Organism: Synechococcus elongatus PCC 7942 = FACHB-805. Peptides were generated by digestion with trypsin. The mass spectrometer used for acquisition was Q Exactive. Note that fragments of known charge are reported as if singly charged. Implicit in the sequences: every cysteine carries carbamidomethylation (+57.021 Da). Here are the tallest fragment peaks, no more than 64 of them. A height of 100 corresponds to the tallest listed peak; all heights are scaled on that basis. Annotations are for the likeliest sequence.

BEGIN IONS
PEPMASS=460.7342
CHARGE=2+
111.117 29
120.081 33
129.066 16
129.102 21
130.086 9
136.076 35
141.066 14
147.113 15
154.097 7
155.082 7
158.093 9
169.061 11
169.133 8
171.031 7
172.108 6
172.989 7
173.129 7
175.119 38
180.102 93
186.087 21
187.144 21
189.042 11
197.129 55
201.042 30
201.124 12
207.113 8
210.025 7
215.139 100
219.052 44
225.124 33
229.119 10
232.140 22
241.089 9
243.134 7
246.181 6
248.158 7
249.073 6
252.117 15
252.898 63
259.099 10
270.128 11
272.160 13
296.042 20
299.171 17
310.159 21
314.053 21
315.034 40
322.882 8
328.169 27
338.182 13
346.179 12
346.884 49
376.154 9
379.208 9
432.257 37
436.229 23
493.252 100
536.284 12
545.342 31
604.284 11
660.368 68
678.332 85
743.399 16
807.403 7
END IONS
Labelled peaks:
y(1) +R 175.119
y(2) +G 232.140
y(3) +F 379.208
y(4) +G 436.229
y(5) +G 493.252
y(7) +GQ 678.332
b(2) +EL 243.134
y(1)-NH3 158.093
y(6)-NH3 604.284
b(2)-H2O 225.124
a(2) 215.139
a(3) 272.160
internal LGQ 299.171
imm F 120.081
Candidates, best first:
1. ELGQGGFGR (99%)
Mods: none
Elemental formula: C39H61N13O13
Monoisotopic mass: 919.4512 Da
Precursor error: +2.9 ppm
Bond coverage: 6 of 8
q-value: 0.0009